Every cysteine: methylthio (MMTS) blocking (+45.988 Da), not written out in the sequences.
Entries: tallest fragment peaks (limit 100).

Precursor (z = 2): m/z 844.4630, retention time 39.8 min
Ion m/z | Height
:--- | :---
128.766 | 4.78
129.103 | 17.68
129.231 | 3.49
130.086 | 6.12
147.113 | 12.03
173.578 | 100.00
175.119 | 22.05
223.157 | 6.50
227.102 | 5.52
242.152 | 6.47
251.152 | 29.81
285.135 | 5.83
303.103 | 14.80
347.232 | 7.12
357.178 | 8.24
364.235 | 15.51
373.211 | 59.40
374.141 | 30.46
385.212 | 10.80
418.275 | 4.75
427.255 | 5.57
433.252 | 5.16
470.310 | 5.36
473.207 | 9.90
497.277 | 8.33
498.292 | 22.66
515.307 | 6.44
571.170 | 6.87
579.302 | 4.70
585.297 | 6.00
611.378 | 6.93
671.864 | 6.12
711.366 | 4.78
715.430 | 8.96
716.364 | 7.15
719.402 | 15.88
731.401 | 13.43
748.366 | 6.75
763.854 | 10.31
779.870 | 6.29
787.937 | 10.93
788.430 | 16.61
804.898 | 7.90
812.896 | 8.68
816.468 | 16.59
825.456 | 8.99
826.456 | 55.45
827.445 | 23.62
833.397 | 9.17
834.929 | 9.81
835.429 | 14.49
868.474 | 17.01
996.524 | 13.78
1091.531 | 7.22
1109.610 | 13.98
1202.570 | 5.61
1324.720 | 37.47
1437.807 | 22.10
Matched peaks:
ion	m/z
y1 +R	175.12
y6	731.40
y7 +H	868.47
y8 +Q	996.52
y9 +L	1109.61
y11 +SQ	1324.72
y12 +I	1437.81
y12++	719.40
y13++ +H	787.94
b2 +LH	251.15
b3 +I	364.24
y4-H2O	470.31
b4-H2O	433.25
a2	223.16
Assignment: LHISQLQHENSILR
Conf.: 99%
PTMs: none
Elemental formula: C73H122N24O22
Monoisotopic mass: 1686.9166 Da
Intensity explained: 27%
Cleavages seen: 8 of 13
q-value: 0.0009
From protein: Dynactin subunit 1 (Dctn1, O08788)
Residues: 1102-1115
Taxon: Mus musculus
Neutral mass: 1686.911 Da

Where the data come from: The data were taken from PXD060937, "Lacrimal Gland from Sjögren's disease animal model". The sample derives from Mus musculus. The sample: material: lacrimal gland; strain: BALB/c; health: healthy control; time: 38 weeks of age; extract: urea lysate, S-Trap tryptic digest. Proteolysis: trypsin. For these measurements the instrument was Orbitrap Fusion ETD and fragmentation was done by HCD.